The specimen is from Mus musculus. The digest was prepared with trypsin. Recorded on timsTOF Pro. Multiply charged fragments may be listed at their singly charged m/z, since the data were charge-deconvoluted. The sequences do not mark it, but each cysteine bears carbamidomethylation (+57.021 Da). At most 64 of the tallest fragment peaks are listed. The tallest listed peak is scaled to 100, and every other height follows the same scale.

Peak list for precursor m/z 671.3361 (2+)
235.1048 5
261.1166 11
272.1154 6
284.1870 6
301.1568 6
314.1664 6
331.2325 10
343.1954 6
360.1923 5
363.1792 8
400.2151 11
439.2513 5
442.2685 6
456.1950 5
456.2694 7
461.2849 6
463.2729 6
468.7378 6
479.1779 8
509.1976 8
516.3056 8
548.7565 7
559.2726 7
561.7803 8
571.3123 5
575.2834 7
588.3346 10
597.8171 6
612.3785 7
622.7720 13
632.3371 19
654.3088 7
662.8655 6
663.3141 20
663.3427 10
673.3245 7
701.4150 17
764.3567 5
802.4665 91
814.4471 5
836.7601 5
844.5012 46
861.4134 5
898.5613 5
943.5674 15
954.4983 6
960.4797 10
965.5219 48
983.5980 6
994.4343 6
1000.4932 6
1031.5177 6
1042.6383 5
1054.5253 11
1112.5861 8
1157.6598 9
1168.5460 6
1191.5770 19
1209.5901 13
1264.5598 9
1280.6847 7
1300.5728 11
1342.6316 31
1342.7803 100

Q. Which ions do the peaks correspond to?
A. [(331.2325, "y_3"), (343.1954, "int TIQ"), (442.2685, "y_4-H2O"), (571.3123, "y_5-NH3"), (588.3346, "y_5"), (701.4150, "y_6"), (802.4665, "y_7"), (965.5219, "y_8"), (994.4343, "b_8-NH3"), (1112.5861, "y_9"), (1209.5901, "y_10-H2O")]

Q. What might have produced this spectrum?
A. NDFYTIQELAK [firm]